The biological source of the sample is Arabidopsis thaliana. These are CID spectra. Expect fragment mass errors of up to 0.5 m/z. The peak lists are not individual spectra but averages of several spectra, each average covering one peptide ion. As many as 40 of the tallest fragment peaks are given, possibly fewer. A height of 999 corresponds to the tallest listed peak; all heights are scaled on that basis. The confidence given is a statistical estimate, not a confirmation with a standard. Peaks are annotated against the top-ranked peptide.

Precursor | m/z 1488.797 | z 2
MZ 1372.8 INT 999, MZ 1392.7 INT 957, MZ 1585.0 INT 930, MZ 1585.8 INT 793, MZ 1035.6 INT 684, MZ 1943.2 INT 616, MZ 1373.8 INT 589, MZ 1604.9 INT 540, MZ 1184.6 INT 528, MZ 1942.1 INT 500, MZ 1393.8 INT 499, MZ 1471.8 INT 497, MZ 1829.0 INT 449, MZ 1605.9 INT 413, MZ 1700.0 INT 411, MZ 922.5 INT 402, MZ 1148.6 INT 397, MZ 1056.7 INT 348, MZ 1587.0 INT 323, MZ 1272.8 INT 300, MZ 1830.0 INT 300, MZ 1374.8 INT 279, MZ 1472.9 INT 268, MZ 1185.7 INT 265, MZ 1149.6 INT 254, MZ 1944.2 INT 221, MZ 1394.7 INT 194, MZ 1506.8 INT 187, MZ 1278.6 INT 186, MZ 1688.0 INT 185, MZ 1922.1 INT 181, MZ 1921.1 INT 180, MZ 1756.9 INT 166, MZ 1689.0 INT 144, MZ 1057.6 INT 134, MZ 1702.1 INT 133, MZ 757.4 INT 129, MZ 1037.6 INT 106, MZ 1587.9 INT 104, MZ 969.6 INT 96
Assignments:
  757.4 y7
  969.6 y9 +VL
  1056.7 y10 +S
  1184.6 y12 +GA
  1372.8 y14 +TS
  1471.8 y15 +V
  1585.0 y16 +L
  1700.0 y17 +D
  1829.0 y18 +E
  1942.1 y19 +I
  922.5 b5
  1035.6 b6 +I
  1148.6 b7 +I
  1392.7 b9 +ED
  1604.9 b11 +LV
  1921.1 b15
  1688.0 b12-H2O
  1057.6 y10 13C
  1149.6 b7 13C
  1185.7 y12 13C
  1373.8 y14 13C
  1393.8 b9 13C
  1472.9 y15 13C
  1585.8 y16 13C
  1605.9 b11 13C
  1689.0 b12-H2O 13C
  1830.0 y18 13C
  1922.1 b15 13C
  1943.2 y19 13C
Peptide: (itraq8)-DQTC(cam)LIIEDLVTSGASVLETAAPLR - probable, 90%
Chemical formula: C121[13C]7H218N33[15N]O44S | Calculated mass: 2975.5792 Da | Bonds covered: 11 of 24 | From protein: Uridine 5'-monophosphate synthase (PYRE-F, Q42586) | Location: 111-135